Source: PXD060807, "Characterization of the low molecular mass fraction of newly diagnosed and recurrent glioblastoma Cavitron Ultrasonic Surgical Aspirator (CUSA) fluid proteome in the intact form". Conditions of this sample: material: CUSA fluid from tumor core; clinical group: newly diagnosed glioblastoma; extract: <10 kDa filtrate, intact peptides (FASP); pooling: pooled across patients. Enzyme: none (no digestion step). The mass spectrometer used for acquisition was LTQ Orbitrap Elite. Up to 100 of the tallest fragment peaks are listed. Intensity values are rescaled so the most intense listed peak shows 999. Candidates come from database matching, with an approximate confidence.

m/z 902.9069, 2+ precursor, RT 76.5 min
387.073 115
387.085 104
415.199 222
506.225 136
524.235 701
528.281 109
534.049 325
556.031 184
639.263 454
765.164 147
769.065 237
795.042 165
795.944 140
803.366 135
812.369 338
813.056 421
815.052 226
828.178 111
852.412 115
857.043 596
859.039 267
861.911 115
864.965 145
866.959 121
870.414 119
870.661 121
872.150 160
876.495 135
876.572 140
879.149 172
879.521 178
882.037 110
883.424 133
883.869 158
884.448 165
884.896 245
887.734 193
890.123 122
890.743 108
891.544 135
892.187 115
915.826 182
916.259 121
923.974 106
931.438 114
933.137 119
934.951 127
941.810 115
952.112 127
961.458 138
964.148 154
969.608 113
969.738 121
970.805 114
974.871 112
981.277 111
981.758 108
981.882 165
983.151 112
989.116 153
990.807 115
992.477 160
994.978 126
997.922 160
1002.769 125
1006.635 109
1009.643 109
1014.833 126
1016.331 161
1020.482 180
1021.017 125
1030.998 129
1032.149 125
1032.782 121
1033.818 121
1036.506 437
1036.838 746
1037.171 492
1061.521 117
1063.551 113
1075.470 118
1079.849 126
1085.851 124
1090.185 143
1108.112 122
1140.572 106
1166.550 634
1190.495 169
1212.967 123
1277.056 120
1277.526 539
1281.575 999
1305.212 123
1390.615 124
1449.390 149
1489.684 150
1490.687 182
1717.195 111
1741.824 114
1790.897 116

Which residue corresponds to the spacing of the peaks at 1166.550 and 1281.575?
The spacing comes out at 115.025. That corresponds to aspartate (D), residue mass 115.027.

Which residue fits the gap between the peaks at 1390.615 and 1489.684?
The gap equals 99.069 and corresponds to valine (V), which has a residue mass of 99.068.

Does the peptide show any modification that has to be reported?
The answer is no.

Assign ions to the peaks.
524.24 y5, 639.26 y6, 1075.47 y10, 1190.50 y11, 1277.53 y12, 1390.62 y13, 1489.68 y14, 415.20 b3, 528.28 b4, 1166.55 b10, 1281.58 b11, 812.37 b15^2, 506.23 y5-H2O, 803.37 b15-H2O^2, 1490.69 y14 13C

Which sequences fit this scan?
WEVISDEHGIDPTGSY
Certainty: secure

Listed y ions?
y5, y6, y10, y11, y12, y13 and y14.

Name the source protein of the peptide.
Tubulin beta-2A chain (TUBB2A, Q13885), residues 21 to 36; the same sequence is also encoded elsewhere (other genes: 1).

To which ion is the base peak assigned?
It is b11 at m/z 1281.575: the first 11 residues (WEVISDEHGID), charge 1+.

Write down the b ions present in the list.
b3, b4, b10, b11 and b15.